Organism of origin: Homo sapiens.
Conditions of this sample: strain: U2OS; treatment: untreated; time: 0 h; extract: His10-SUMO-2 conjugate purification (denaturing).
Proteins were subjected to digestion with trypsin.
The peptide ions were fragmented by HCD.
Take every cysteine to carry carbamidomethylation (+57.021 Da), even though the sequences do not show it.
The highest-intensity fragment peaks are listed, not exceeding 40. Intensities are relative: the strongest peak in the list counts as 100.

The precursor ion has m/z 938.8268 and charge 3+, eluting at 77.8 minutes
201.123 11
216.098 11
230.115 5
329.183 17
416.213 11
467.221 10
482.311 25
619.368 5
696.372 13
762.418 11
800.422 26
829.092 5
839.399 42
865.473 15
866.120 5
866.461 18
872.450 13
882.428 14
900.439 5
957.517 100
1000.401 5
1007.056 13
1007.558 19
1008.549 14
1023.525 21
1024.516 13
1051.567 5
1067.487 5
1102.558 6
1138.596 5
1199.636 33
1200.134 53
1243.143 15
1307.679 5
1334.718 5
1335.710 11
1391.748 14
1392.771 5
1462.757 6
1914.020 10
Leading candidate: TVQSPNSSVPSPGLAGPVTMTSVHPPIR isolated at M+1 - strong
Chemical formula: C122H201N35O39S | Theoretical neutral mass: 2812.4542 Da | Source protein: Transcription intermediary factor 1-alpha (TRIM24, O15164) | Protein's organism: Homo sapiens | Order not shown by the fragments: T1-V2, P5-S8, P10-S11, P12-L14, P17-V18, T19-V23, P25-R28
What each peak is:
* 201.123 = b2
* 216.098 = QS internal
* 329.183 = b3
* 416.213 = b4
* 482.311 = y4
* 619.368 = y5
* 696.372 = y13++
* 865.473 = y17++
* 872.450 = a9
* 882.428 = b9-H2O
* 900.439 = b9
* 957.517 = y19++
* 1007.056 = y20++
* 1007.558 = y20++ isotope
* 1067.487 = b11-NH3
* 1138.596 = y10
* 1199.636 = y24++
* 1200.134 = y24++ isotope
* 1243.143 = y25++
* 1334.718 = y12
* 1335.710 = y12 isotope
* 1391.748 = y13
* 1462.757 = y14
* 1914.020 = y19